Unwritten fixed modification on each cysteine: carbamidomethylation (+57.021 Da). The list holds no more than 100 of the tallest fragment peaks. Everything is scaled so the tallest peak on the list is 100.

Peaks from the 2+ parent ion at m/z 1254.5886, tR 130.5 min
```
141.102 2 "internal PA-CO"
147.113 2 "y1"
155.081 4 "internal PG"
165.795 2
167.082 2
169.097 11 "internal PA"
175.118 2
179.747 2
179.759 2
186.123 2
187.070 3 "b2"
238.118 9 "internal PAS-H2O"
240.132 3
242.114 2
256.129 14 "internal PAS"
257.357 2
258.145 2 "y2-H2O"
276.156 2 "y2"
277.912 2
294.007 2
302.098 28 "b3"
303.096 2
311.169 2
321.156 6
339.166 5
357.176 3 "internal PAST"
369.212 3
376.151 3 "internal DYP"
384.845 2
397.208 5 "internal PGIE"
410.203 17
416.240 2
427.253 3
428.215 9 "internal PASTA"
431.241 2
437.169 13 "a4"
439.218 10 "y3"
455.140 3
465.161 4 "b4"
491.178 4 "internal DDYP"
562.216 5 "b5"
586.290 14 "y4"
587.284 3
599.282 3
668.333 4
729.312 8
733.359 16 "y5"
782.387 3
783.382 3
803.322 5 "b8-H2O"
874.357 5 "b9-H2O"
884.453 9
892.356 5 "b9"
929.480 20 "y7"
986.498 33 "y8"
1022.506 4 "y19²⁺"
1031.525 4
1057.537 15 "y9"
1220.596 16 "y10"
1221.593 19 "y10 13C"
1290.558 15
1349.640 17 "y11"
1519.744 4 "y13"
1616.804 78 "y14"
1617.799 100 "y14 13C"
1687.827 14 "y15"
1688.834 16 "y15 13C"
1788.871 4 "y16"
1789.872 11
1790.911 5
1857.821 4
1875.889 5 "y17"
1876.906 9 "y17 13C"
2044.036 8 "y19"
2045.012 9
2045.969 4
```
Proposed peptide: ADDYPASTAPGIEYAGPVFFYEK
Confidence: confident
Close rivals: none
Modifications: none | Molecular formula: C118H162N24O37 | Calculated mass: 2507.1533 Da | Precursor error: +3.7 ppm | Share of listed intensity explained: 78% | Cleavages seen: 19 of 22 | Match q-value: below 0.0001 | Protein match: Uncharacterized protein (B9G79_15905, A0A1Z3NDL1) | Location: 214-236 | Taxon: Bdellovibrio bacteriovorus | Observed mass: 2507.163 Da | Order not shown by the fragments: A1-D2, G11-I12, P17-V18

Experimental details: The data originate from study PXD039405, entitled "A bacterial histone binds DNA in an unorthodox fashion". Conditions of this sample: organism: Bdellovibrio bacteriovorus; material: cells; extract: whole cell extract; method: Q Exactive, HCD, 120 min gradient. The peptides result from digestion with trypsin. Fragmentation technique: HCD.